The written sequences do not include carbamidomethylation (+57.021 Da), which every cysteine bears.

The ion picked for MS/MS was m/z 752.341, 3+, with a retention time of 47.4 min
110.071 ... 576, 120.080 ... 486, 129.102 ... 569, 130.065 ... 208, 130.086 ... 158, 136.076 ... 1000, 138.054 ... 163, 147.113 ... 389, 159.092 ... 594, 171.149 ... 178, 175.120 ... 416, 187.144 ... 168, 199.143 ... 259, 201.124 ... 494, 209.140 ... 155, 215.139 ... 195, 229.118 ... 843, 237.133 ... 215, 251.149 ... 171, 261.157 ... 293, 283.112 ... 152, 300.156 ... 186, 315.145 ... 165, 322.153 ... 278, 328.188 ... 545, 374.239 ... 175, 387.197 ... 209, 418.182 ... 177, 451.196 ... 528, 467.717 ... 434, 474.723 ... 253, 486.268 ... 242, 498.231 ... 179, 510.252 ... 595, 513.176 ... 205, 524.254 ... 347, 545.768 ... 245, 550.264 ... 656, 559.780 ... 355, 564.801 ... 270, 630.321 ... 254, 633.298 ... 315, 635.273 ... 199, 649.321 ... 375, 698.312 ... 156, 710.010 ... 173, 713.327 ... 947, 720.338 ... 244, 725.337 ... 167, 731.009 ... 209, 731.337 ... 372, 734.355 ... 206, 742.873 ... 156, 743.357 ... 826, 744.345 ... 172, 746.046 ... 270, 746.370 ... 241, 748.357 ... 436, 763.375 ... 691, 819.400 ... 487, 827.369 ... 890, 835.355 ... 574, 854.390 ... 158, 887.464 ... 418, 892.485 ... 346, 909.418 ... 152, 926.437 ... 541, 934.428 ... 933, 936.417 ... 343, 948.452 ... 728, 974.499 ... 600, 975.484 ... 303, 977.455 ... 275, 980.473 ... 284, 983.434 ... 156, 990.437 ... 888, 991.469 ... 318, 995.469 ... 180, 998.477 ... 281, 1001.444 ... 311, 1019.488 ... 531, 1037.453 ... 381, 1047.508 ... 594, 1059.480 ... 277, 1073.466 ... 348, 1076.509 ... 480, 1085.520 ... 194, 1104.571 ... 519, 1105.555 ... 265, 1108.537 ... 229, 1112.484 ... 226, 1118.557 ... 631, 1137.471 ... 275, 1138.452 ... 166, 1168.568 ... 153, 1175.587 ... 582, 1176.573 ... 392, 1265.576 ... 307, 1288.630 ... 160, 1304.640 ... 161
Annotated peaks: 110.07 imm. H; 136.08 imm. Y; 175.12 y1; 300.16 internal IAD; 322.15 y2; 387.20 y3-CH4SO; 451.20 y3; 467.72 b9++; 486.27 y4-CH4SO; 524.25 b10++; 550.26 y4; 559.78 b11++; 633.30 b12++; 635.27 b6; 713.33 y5; 731.01 precursor-CH4SO+++; 731.34 precursor-CH4SO+++ M+1; 748.36 b7; 763.38 y6-CH4SO; 819.40 b8; 827.37 y6; 926.44 y7-CH4SO; 934.43 b9; 990.44 y7; 1047.51 b10; 1073.47 y8-CH4SO; 1118.56 b11; 1137.47 y8; 1265.58 b12
Candidate: VPDDHAIADLAM(ox)YNYVEM(ox)R
Estimated confidence: 0.99
Modified residues: oxidation on M12 and oxidation on M18; Molecular formula: C97H147N25O33S2; Monoisotopic mass: 2254.0035 Da; Matched intensity: 40%; Bond coverage: 13 of 18; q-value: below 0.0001; Measured neutral mass: 2254.001 Da

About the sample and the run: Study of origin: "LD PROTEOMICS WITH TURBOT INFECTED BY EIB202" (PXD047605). Species of origin: Scophthalmus maximus. Sample details: material: liver lipid droplets; time: 48 hours post-injection; treatment: PBS injection (control). Digested with trypsin. Acquired on Q Exactive HF with HCD.